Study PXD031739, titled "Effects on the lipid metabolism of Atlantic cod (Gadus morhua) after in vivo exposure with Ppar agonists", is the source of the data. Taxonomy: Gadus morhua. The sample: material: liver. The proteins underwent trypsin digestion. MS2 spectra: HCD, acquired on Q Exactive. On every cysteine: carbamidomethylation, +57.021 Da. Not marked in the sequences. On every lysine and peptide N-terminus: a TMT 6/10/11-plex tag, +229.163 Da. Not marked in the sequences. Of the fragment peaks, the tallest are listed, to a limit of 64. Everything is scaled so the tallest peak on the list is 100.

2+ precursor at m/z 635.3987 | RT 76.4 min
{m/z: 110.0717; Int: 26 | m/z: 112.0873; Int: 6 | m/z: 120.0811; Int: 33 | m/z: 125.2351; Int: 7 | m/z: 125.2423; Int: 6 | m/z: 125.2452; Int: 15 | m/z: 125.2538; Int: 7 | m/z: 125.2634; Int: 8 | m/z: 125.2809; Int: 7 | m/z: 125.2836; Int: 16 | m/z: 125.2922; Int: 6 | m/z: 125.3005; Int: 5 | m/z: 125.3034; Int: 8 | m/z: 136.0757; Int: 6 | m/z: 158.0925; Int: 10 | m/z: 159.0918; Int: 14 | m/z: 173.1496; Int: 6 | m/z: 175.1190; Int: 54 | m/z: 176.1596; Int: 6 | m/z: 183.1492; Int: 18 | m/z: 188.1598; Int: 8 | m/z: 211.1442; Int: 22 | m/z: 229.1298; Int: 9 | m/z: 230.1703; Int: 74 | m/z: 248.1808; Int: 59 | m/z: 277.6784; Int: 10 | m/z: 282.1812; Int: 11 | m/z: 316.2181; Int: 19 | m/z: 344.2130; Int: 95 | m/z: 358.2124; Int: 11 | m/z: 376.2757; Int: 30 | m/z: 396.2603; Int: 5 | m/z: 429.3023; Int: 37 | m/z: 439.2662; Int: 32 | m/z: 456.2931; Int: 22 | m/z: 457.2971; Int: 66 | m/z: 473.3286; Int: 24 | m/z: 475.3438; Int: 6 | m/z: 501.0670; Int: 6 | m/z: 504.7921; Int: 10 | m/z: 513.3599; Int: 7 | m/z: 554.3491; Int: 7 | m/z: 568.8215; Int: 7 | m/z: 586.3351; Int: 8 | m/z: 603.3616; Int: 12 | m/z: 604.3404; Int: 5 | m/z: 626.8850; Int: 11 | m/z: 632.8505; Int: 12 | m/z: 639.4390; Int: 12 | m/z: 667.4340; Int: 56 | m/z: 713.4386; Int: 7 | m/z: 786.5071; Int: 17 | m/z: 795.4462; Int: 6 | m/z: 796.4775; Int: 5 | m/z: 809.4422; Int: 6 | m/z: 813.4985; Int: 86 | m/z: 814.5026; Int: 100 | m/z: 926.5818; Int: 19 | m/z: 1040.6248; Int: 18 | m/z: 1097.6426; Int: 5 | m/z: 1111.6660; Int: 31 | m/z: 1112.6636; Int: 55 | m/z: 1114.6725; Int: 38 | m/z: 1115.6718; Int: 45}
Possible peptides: {"NLPLFPLAR": "99%"}
PTMs: only the fixed ones | Precursor mass error: +1.6 ppm | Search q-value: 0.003 | Taxon: Gadus morhua | Measured neutral mass: 1268.783 Da
Fragment matches:
814.50 b5
344.21 b1
813.50 y7
230.17 tag ion
457.30 b2
667.43 b4
175.12 y1
429.30 a2
120.08 imm F
439.27 y4-NH3
456.29 y4
211.14 internal LP
316.22 a1
926.58 y8
183.15 internal LP-CO
786.51 a5
639.44 a4
603.36 y5
358.21 internal PLF
282.18 internal PLA
626.89 precursor-NH3++
158.09 y1-NH3
229.13 y2-NH3
586.34 y5-NH3
554.35 b3
112.09 imm R-NH3